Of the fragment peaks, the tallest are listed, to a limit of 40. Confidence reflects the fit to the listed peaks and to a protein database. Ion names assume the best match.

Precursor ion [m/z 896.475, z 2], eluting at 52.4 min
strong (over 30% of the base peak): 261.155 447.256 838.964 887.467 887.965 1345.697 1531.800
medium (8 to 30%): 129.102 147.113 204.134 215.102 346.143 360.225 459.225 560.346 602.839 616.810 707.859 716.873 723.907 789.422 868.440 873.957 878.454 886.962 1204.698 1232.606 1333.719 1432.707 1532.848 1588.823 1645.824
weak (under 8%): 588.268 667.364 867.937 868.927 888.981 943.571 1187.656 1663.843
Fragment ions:
147.113  y1 +K
204.134  y2 +G
261.155  y3 +G
360.225  y4 +V
447.256  y5 +S
560.346  y6 +L
943.571  y9 +RNL
1204.698  y11 +NF
602.839  y11 2+
1333.719  y12 +E
667.364  y12 2+
723.907  y13 2+ +L
789.422  y14 2+ +M
838.964  y15 2+ +V
215.102  b2 +DV
346.143  b3 +M
459.225  b4 +L
588.268  b5 +E
1232.606  b10
616.810  b10 2+
1345.697  b11 +L
1432.707  b12 +S
716.873  b12 2+
1531.800  b13 +V
1588.823  b14 +G
1645.824  b15 +G
129.102  y1-H2O
1187.656  y11-NH3
707.859  b12-H2O 2+
887.467  parent-H2O 2+
887.965  parent-NH3 2+
Suggested sequence: DVMLENFRNLLSVGGK
Assignment confidence: 99%
Close rivals: none
Molecular formula: C78H130N22O24S
Monoisotopic mass: 1790.9349 Da
Bond coverage: 12 of 15
Neutral mass: 1790.935 Da
Residues whose order the peaks leave open: N6-F7, R8-L10

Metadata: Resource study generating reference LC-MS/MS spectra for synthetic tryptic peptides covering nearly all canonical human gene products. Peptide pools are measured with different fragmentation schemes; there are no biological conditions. The method of fragmentation was HCD. Sample: chemically synthesised peptides.